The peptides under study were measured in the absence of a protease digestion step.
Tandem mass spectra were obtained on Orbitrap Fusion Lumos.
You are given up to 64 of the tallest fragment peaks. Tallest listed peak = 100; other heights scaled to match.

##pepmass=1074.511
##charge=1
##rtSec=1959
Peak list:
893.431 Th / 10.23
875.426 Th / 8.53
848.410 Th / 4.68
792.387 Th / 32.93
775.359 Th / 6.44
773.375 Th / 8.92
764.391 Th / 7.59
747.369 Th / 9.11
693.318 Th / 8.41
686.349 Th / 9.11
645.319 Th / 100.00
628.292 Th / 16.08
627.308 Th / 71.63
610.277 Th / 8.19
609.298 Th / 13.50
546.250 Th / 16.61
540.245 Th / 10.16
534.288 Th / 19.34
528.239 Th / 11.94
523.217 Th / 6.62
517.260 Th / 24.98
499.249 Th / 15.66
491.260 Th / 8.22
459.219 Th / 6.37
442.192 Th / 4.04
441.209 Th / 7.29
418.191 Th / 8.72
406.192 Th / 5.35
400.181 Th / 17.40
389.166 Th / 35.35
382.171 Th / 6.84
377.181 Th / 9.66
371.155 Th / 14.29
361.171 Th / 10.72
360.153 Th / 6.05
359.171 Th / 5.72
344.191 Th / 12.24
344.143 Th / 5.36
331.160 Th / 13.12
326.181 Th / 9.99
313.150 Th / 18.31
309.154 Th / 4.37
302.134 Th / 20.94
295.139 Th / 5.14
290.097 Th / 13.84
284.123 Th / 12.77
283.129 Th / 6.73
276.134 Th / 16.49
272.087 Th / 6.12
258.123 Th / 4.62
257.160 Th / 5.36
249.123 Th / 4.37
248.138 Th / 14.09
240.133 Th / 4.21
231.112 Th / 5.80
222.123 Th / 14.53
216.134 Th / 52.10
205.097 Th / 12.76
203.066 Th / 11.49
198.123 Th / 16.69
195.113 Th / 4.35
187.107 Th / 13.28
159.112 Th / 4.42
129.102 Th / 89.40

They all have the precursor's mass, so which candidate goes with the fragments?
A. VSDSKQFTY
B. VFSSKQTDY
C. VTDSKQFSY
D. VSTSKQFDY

Final answer: A, VSDSKQFTY.

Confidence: 99%
Fragment matches:
283.129: y2
686.349: y5
773.375: y6
187.107: b2
302.134: b3
389.166: b4
517.260: b5
645.319: b6
792.387: b7
893.431: b8
540.245: y4-H2O
371.155: b4-H2O
499.249: b5-H2O
627.308: b6-H2O
628.292: b6-NH3
775.359: b7-NH3
875.426: b8-H2O
159.112: a2
361.171: a4
764.391: a7
198.123: internal-SK-H2O
203.066: internal-SD
216.134: internal-SK
231.112: internal-FT-H2O
248.138: internal-QF-CO
249.123: internal-FT
257.160: internal-KQ
272.087: internal-SDS-H2O
276.134: internal-QF
290.097: internal-SDS
313.150: internal-DSK-H2O
326.181: internal-SKQ-H2O
331.160: internal-DSK
344.191: internal-SKQ
359.171: internal-QFT-H2O
377.181: internal-QFT
418.191: internal-SDSK
459.219: internal-DSKQ
491.260: internal-SKQF